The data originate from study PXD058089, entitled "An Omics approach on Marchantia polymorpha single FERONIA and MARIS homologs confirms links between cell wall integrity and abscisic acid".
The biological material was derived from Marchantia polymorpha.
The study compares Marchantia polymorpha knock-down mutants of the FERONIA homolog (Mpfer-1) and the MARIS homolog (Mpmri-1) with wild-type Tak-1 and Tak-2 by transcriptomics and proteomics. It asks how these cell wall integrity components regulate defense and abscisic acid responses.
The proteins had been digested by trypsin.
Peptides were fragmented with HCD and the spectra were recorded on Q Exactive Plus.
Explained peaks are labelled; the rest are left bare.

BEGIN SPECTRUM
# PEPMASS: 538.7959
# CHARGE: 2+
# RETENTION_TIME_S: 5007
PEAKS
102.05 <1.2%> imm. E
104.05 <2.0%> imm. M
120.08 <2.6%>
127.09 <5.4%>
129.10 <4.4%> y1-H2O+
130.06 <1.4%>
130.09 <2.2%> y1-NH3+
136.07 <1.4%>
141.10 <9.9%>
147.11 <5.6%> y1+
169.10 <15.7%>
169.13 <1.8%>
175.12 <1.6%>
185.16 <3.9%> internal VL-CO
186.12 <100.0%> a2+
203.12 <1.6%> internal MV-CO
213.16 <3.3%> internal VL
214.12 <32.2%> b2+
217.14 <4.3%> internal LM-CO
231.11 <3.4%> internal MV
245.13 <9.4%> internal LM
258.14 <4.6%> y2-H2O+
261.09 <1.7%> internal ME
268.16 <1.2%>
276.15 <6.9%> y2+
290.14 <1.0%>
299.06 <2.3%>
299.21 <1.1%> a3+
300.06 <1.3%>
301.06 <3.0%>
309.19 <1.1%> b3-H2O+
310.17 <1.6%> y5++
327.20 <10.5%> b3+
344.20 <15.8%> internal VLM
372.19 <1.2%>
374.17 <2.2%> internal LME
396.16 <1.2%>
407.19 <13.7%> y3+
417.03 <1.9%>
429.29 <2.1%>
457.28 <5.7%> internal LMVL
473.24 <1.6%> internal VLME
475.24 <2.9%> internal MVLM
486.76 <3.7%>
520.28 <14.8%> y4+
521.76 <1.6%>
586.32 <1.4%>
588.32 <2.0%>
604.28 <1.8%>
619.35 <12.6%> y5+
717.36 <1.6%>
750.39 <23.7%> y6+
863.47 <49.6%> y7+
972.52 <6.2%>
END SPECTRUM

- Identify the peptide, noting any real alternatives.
    NVLMVLMEK - firm, 99%

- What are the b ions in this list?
  b2 and b3.

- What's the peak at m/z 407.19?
  The peak at m/z 407.19 comes from y3+, that is, the last 3 residues (MEK), charge 1+.

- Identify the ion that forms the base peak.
  The peak at m/z 186.12 is assigned to a2+, which represents the first 2 residues (NV), charge 1+, minus CO.

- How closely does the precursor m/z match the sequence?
  The calculated value is m/z 538.7958, and the resulting error is +0.3 ppm.